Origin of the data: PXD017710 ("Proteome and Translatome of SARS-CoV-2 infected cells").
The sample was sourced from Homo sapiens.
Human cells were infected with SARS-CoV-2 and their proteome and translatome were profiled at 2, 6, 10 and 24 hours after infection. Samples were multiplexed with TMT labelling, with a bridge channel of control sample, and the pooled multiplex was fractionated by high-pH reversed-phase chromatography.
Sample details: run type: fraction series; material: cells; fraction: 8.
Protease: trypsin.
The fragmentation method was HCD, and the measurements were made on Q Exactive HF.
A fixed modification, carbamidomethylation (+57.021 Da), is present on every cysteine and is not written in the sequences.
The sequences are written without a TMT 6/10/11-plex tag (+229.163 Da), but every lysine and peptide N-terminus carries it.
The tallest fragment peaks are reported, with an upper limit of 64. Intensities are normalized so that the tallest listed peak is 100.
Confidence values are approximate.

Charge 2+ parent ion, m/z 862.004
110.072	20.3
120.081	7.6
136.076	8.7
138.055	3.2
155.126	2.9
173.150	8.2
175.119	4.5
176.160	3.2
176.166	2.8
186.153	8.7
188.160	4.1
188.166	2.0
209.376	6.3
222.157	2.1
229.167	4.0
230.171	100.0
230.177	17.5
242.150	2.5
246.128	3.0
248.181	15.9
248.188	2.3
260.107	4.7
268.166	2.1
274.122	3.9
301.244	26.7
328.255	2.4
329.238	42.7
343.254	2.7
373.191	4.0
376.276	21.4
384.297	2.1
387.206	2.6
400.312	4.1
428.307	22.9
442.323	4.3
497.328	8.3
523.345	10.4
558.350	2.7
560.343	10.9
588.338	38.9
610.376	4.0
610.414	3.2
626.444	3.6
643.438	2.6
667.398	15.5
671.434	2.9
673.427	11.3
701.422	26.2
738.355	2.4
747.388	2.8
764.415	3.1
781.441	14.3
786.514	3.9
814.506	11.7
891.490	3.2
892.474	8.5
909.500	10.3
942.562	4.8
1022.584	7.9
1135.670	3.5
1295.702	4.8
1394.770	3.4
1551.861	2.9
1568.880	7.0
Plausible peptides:
1. VVCLIQNGSFK [confident]
Modifications: only the fixed ones
Molecular formula: C72[13C]8H133N17[15N]2O20S
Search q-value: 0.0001
Protein match: Signal recognition particle subunit SRP72 (SRP72, O76094)
Precursor neutral mass: 1721.993 Da
Order not fixed by the main ion series: none
Ion assignments:
- 120.081: Imm-F
- 230.171: cleaved tag
- 242.150: internal-IQ
- 246.128: internal-CL-CO
- 260.107: internal-VC
- 274.122: internal-CL
- 301.244: a1
- 329.238: b1
- 373.191: internal-VCL
- 376.276: y1
- 387.206: internal-CLI
- 400.312: a2
- 428.307: b2
- 523.345: y2
- 560.343: a3
- 588.338: b3
- 610.376: y3
- 667.398: y4
- 673.427: a4
- 701.422: b4
- 764.415: y5-NH3
- 781.441: y5
- 786.514: a5
- 814.506: b5
- 891.490: y6-H2O
- 892.474: y6-NH3
- 909.500: y6
- 942.562: b6
- 1022.584: y7
- 1135.670: y8
- 1295.702: y9
- 1394.770: y10